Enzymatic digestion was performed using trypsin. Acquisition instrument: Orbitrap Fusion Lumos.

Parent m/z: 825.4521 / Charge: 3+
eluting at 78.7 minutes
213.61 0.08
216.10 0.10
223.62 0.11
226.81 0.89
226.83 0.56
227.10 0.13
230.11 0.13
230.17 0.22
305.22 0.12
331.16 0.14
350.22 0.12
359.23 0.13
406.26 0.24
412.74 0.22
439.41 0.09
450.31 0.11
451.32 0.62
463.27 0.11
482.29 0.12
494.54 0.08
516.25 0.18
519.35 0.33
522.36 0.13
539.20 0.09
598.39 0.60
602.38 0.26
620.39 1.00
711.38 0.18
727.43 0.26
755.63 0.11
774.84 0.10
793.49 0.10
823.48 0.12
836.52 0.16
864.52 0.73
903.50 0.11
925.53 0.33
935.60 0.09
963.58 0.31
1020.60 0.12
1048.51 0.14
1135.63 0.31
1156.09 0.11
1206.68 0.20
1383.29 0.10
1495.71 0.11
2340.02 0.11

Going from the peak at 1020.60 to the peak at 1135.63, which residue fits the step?
The spacing comes out at 115.03. That corresponds to aspartate (D), residue mass 115.03.

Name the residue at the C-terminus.
Lysine, symbol K.

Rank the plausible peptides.
[TMTpro]-TLTPFVGDANTQTPEFK[TMTpro]
Probability correct: 0.99

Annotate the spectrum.
451.32: y1, 598.39: y2, 727.43: y3, 412.74: y4++, 925.53: y5, 463.27: y5++, 406.26: b1, 519.35: b2, 620.39: b3, 864.52: b5, 963.58: b6, 1020.60: b7, 1135.63: b8, 1206.68: b9, 602.38: b3-H2O, 836.52: a5, 216.10: internal NT, 227.10: internal PE, 230.11: internal TQ, 331.16: internal TQT, 516.25: internal PFVGD, 305.22: tag ion

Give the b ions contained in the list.
b1, b2, b3, b5, b6, b7, b8 and b9.

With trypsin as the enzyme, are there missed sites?
None were missed.

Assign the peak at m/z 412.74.
m/z 412.74 is due to y4++, that is, the last 4 residues (PEFK), charge 2+.

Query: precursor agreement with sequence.
The theoretical value, m/z 825.4523, yields a relative error of -0.2 ppm.